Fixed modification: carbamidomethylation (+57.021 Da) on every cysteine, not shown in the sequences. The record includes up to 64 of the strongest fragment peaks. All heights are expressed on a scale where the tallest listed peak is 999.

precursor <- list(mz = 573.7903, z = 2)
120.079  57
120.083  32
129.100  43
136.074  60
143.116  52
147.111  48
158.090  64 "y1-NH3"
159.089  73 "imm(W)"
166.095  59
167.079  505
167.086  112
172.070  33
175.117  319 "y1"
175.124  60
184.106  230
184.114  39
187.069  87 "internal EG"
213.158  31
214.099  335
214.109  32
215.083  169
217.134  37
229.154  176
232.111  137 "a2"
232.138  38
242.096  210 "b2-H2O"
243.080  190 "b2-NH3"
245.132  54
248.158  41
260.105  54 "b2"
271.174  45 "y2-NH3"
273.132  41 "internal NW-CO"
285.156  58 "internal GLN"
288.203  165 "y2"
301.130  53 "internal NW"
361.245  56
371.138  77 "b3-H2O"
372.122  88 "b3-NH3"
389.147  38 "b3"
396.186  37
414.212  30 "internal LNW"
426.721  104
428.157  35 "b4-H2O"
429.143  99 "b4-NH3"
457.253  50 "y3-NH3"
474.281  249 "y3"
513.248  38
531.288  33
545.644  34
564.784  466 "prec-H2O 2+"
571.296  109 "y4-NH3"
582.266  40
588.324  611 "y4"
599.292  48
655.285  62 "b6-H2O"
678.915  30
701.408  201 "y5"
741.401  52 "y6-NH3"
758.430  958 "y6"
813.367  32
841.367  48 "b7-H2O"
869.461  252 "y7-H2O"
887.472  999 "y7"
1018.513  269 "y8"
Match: QMEGLNWLR - 99%
Modifications: none | Precursor mass error: +0.8 ppm | Share of listed intensity explained: 70% | Protein: Chromodomain-helicase-DNA-binding protein 4 (CHD4, Q14839) | Species: Homo sapiens | Order not shown by the fragments: none

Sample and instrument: The sample comes from Homo sapiens. Which fragmentation method? HCD.